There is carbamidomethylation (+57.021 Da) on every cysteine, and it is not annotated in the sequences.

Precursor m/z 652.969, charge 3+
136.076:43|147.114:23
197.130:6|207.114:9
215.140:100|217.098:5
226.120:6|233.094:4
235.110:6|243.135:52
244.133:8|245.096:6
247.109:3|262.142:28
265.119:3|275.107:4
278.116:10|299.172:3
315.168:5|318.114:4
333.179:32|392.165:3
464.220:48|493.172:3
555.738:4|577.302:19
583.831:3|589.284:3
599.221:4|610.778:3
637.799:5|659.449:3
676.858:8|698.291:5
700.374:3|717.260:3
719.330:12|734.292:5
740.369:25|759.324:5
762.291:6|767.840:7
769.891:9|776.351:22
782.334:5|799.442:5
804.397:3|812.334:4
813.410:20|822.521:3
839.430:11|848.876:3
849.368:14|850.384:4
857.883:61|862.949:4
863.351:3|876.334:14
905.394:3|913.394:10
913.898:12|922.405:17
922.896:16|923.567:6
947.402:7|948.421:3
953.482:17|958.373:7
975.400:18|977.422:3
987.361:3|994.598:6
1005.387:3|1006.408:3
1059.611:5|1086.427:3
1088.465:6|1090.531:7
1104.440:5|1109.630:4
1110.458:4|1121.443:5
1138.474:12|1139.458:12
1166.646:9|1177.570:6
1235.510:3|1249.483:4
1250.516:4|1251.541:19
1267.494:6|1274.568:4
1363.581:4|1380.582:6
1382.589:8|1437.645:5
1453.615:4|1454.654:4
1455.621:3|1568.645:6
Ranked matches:
* LEYNYN(-17.03)SHNVYIMADK (prob. 0.75)
Precursor neutral mass: 1955.885 Da
What each peak is:
| m/z | ion |
|---|---|
| 136.076 | imm. Y |
| 147.114 | y_1 |
| 215.140 | a_2 |
| 243.135 | b_2 |
| 244.133 | y_2-18 |
| 262.142 | y_2 |
| 278.116 | internal YN |
| 315.168 | y_3-18 |
| 318.114 | internal MAD |
| 333.179 | y_3 |
| 464.220 | y_4 |
| 577.302 | y_5 |
| 589.284 | y_10^2+ |
| 637.799 | y_11^2+ |
| 719.330 | y_12^2+ |
| 740.369 | y_6 |
| 767.840 | y_13-17^2+ |
| 776.351 | y_13^2+ |
| 839.430 | y_7 |
| 848.876 | y_14-18^2+ |
| 849.368 | y_14-17^2+ |
| 857.883 | y_14^2+ |
| 913.394 | y_15-18^2+ |
| 913.898 | y_15-17^2+ |
| 922.405 | y_15^2+ |
| 953.482 | y_8 |
| 1090.531 | y_9 |
| 1177.570 | y_10 |
| 1363.581 | b_11-17 |
| 1380.582 | b_11 |
| 1437.645 | y_12 |

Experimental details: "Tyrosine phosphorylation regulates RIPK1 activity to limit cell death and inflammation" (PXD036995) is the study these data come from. The sample was sourced from Homo sapiens. Recorded for this sample: strain: HEK293T; material: cells; genotype: overexpression of Flag-tagged human RIPK1; treatment: anti-Flag pull-down of Flag-RIPK1; extract: anti-Flag immunoprecipitate, in-gel tryptic digest. The sample was digested using trypsin. Which instrument and fragmentation? Orbitrap Fusion and HCD.